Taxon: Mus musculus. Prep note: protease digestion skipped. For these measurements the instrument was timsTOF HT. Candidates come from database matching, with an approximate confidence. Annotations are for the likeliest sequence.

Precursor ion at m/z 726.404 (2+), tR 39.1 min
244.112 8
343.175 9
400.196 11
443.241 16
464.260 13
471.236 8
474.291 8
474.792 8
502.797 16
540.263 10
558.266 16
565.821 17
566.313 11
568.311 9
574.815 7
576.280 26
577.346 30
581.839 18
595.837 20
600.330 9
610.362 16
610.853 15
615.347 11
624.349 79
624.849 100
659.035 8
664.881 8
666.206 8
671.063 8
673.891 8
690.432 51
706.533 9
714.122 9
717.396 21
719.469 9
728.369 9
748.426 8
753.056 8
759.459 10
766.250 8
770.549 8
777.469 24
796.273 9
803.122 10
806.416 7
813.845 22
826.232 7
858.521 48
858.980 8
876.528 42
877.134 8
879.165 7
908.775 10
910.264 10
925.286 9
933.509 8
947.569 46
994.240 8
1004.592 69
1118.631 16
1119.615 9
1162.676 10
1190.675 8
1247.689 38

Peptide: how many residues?
It contains 14 residues.

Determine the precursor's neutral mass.
1450.793 Da, where the mass equals 2 times (m/z − 1.00728).

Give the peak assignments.
343.18 -> internal WGV, 400.20 -> internal GWGV, 464.26 -> b(4), 474.29 -> b(9)++, 474.79 -> b(9)++ M+1, 502.80 -> b(10)++, 558.27 -> y(6)-H2O, 576.28 -> y(6), 577.35 -> b(5), 595.84 -> b(11)++, 615.35 -> b(12)-H2O++, 624.35 -> b(12)++, 624.85 -> b(12)++ M+1, 664.88 -> b(13)-H2O++, 673.89 -> b(13)++, 690.43 -> b(6), 717.40 -> p-H2O++, 759.46 -> b(7)-H2O, 777.47 -> b(7), 858.52 -> b(8)-H2O, 876.53 -> b(8), 947.57 -> b(9), 1004.59 -> b(10), 1162.68 -> a(11), 1190.68 -> b(11), 1247.69 -> b(12)

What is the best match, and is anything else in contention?
VINHIISVAGWGVS
Reliability: 99%